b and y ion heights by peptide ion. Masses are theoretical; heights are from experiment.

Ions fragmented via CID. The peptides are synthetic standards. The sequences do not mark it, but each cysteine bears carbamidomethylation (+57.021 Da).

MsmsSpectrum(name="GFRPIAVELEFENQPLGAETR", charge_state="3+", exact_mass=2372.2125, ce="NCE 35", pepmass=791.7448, mzs=[267.14, 276.17, 286.17, 361.20, 371.22, 372.21, 405.21, 435.75, 436.24, 458.25, 476.25, 492.29, 493.26, 533.27, 556.81, 557.78, 571.34, 630.34, 631.31, 642.37, 646.35, 694.86, 695.83, 741.44, 743.40, 751.89, 752.38, 815.91, 816.90, 864.44, 866.43, 870.48, 871.46, 901.95, 920.98, 949.49, 958.49, 983.57, 985.01, 985.51, 1049.53, 1085.07, 1100.06, 1112.61, 1114.55, 1158.60, 1259.68, 1261.62, 1388.72, 1390.66, 1502.76, 1503.74, 1630.82, 1632.79, 1727.88], intensities=[1, 3, 1, 4, 1, 7, 4, 3, 4, 10, 5, 8, 3, 15, 20, 5, 3, 20, 14, 7, 7, 27, 11, 20, 100, 30, 25, 93, 34, 8, 3, 20, 19, 2, 28, 7, 2, 13, 17, 34, 3, 1, 2, 28, 15, 1, 8, 6, 7, 3, 2, 3, 6, 3, 1], ion=["y5++", "y2", "b5++", "b3", "b7++", "y7++", "y3", "b8++", "y8++", "b4", "y4", "b9++", "y9++", "y5", "b10++", "y10++", "b5", "b11++", "y11++", "b6", "y6", "b12++", "y12++", "b7", "y7", "b13++", "y13++", "b14++", "y14++", "b15++", "y15++", "b8", "y8", "y16++", "b16++", "b17++", "y17++", "b9", "b18++", "y9", "b19++", "y19++", "b20++", "b10", "y10", "y20++", "b11", "y11", "b12", "y12", "b13", "y13", "b14", "y14", "b15"])

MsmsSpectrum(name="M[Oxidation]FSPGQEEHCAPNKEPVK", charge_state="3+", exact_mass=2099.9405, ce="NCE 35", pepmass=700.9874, mzs=[236.64, 246.18, 295.11, 343.23, 357.71, 382.14, 406.24, 441.76, 472.28, 479.20, 521.77, 530.21, 536.22, 590.30, 600.37, 610.23, 645.75, 654.82, 694.27, 719.34, 751.30, 783.37, 793.32, 811.47, 811.88, 815.34, 860.41, 879.86, 882.50, 903.93, 922.36, 928.39, 977.46, 977.92, 1042.54, 1059.42, 1179.59, 1219.45, 1290.49, 1308.64, 1622.76], intensities=[1, 1, 12, 2, 1, 8, 1, 1, 1, 1, 1, 1, 1, 2, 1, 1, 1, 1, 1, 1, 1, 3, 1, 5, 5, 1, 100, 3, 1, 58, 1, 1, 6, 6, 1, 1, 1, 1, 1, 1, 1], ion=["y4++", "y2", "b2", "y3", "y6++", "b3", "y7++", "y8++", "y4", "b4", "y9++", "b9++", "b5", "y10++", "y5", "b10++", "b11++", "y11++", "b12++", "y12++", "b13++", "y13++", "b7", "y7", "y14++", "b14++", "y15++", "b15++", "y8", "y16++", "b8", "b16++", "y17++", "b17++", "y9", "b9", "y10", "b10", "b11", "y11", "y14"])

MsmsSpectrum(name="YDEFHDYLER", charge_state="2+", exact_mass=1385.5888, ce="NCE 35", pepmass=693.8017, mzs=[279.10, 304.16, 348.17, 404.15, 408.14, 416.70, 417.25, 490.24, 542.22, 554.76, 555.21, 580.31, 606.75, 612.27, 695.34, 807.29, 832.39, 970.36, 979.46, 1083.44, 1108.51, 1212.48, 1223.53], intensities=[21, 7, 1, 1, 23, 35, 35, 24, 1, 51, 51, 69, 2, 33, 1, 28, 100, 9, 37, 10, 10, 24, 2], ion=["b2", "y2", "y5++", "b6++", "b3", "y6++", "y3", "y7++", "b8++", "y8++", "b4", "y4", "b9++", "y9++", "y5", "b6", "y6", "b7", "y7", "b8", "y8", "b9", "y9"])

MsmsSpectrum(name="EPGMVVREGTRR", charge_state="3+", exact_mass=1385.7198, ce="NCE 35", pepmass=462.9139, mzs=[166.11, 175.12, 216.64, 227.10, 245.15, 284.12, 309.67, 331.22, 385.20, 387.72, 415.16, 437.25, 449.73, 478.24, 486.79, 489.29, 514.23, 528.76, 552.31, 580.82, 606.81, 613.30, 618.33, 629.35, 769.40, 774.43, 898.45, 955.47], intensities=[1, 2, 1, 1, 23, 1, 1, 2, 1, 11, 1, 14, 2, 5, 8, 1, 1, 1, 1, 100, 4, 1, 1, 7, 1, 1, 2, 1], ion=["y2++", "y1", "y3++", "b2", "y4++", "b3", "y5++", "y2", "b7++", "y6++", "b4", "y7++", "b8++", "b9++", "y8++", "y4", "b5", "b10++", "y9++", "y10++", "b11++", "b6", "y5", "y11++", "b7", "y6", "b8", "b9"])

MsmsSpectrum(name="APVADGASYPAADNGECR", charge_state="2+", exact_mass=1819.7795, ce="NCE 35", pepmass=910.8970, mzs=[268.17, 335.15, 339.20, 454.23, 464.19, 511.25, 521.21, 582.29, 620.26, 635.26, 669.32, 750.28, 821.32, 826.85, 832.38, 875.38, 929.44, 989.41, 1000.47, 1071.51, 1152.47, 1186.54, 1239.51, 1310.54, 1367.56, 1482.59, 1553.63], intensities=[1, 4, 1, 7, 1, 6, 1, 8, 1, 12, 6, 9, 6, 2, 22, 4, 1, 100, 2, 3, 21, 5, 23, 4, 6, 4, 2], ion=["b3", "y2", "b4", "b5", "y3", "b6", "y4", "b7", "y11++", "y5", "b8", "y6", "y7", "y16++", "b9", "y17++", "b10", "y9", "b11", "b12", "y10", "b13", "y11", "y12", "y13", "y14", "y15"])

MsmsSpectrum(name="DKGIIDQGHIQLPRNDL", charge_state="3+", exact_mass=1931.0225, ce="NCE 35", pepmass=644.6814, mzs=[207.62, 244.13, 247.13, 259.14, 264.16, 301.15, 307.67, 361.17, 364.21, 414.22, 414.23, 428.24, 482.75, 484.78, 517.27, 527.32, 539.29, 553.31, 603.32, 614.33, 659.86, 703.36, 708.39, 727.41, 759.90, 770.40, 786.44, 816.45, 827.43, 843.46, 844.96, 855.47, 900.97, 964.48, 968.55, 1077.57, 1105.61, 1162.63, 1205.63, 1290.69, 1405.72], intensities=[1, 8, 1, 1, 1, 5, 1, 1, 1, 12, 12, 3, 14, 2, 6, 10, 18, 11, 7, 54, 5, 34, 1, 23, 92, 7, 6, 25, 2, 8, 100, 33, 70, 7, 10, 3, 1, 1, 1, 1, 1], ion=["b4++", "b2", "y2", "y4++", "b5++", "b3", "y5++", "y3", "y6++", "b8++", "b4", "y7++", "b9++", "y8++", "y4", "b5", "b10++", "y9++", "b11++", "y5", "b12++", "y12++", "b13++", "y6", "y13++", "b7", "b14++", "y14++", "b8", "b15++", "y15++", "y7", "b16++", "b9", "y8", "b10", "y9", "y10", "b11", "y11", "y12"])

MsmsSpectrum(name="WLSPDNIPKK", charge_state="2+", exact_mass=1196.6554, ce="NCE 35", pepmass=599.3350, mzs=[275.21, 300.17, 300.20, 357.71, 372.26, 387.20, 406.24, 449.75, 484.26, 485.34, 506.30, 526.28, 713.33, 714.41, 811.47, 826.41, 898.50, 923.46, 1011.58, 1051.56], intensities=[1, 23, 23, 1, 20, 23, 2, 26, 1, 2, 4, 2, 1, 2, 43, 9, 100, 1, 4, 5], ion=["y2", "b2", "y5++", "y6++", "y3", "b3", "y7++", "y8++", "b4", "y4", "y9++", "b9++", "b6", "y6", "y7", "b7", "y8", "b8", "y9", "b9"])

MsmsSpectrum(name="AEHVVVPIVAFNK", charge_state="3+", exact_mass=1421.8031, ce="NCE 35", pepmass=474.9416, mzs=[147.11, 169.58, 201.09, 204.62, 219.11, 240.13, 261.16, 268.64, 289.67, 318.18, 338.15, 346.21, 366.71, 394.74, 408.22, 423.25, 437.21, 444.27, 472.78, 479.26, 508.30, 536.28, 543.34, 578.33, 581.83, 611.87, 635.35, 638.86, 676.39, 691.41, 732.40, 788.47, 845.49, 887.53, 944.56, 1015.59], intensities=[1, 1, 2, 1, 2, 1, 6, 1, 27, 11, 1, 1, 80, 99, 29, 100, 3, 6, 1, 5, 33, 8, 1, 83, 3, 3, 58, 2, 1, 9, 6, 13, 29, 1, 1, 1], ion=["y1", "b3++", "b2", "y3++", "b4++", "y4++", "y2", "b5++", "y5++", "b6++", "b3", "y6++", "b7++", "y7++", "y3", "b8++", "b4", "y8++", "b9++", "y4", "b10++", "b5", "y10++", "y5", "b11++", "y11++", "b6", "b12++", "y12++", "y6", "b7", "y7", "b8", "y8", "b9", "b10"])